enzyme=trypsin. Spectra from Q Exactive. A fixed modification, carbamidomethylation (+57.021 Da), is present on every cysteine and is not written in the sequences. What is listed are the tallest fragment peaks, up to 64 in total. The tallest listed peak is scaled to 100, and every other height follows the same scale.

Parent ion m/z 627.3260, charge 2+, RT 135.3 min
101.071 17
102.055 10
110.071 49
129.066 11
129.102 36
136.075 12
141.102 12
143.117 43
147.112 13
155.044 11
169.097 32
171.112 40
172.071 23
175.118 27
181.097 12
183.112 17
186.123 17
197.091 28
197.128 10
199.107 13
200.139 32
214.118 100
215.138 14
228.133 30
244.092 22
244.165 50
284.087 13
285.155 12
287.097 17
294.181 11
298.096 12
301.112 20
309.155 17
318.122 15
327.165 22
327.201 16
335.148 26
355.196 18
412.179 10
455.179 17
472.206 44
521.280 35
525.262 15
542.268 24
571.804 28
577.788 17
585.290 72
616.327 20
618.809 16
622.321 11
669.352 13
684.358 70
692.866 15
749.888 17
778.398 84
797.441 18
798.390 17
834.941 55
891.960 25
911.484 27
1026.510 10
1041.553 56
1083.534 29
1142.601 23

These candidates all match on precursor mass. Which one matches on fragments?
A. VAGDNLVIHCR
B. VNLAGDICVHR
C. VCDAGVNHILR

VAGDNLVIHCR (A).

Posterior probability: 99%
Assignments:
585.290	y4
684.358	y5
110.071	immonium H
472.206	y3
143.117	a2
171.112	b2
200.139	a3
228.133	b3
1083.534	y9
175.118	y1
911.484	y7
335.148	y2
542.268	y9^2
244.092	internal-AGD
797.441	y6
577.788	y10^2
287.097	internal-GDN
455.179	y3-NH3
618.809	precursor-NH3^2
318.122	y2-NH3
669.352	b7
1026.510	y8
Probably mixed in: VNLGNELTPTQVKDEPK, charge 3, m/z 628.00; its peaks: y1 147.112, b2 214.118, y2 244.165, b3 327.201, y5 616.327, y9 1041.553, y10 1142.601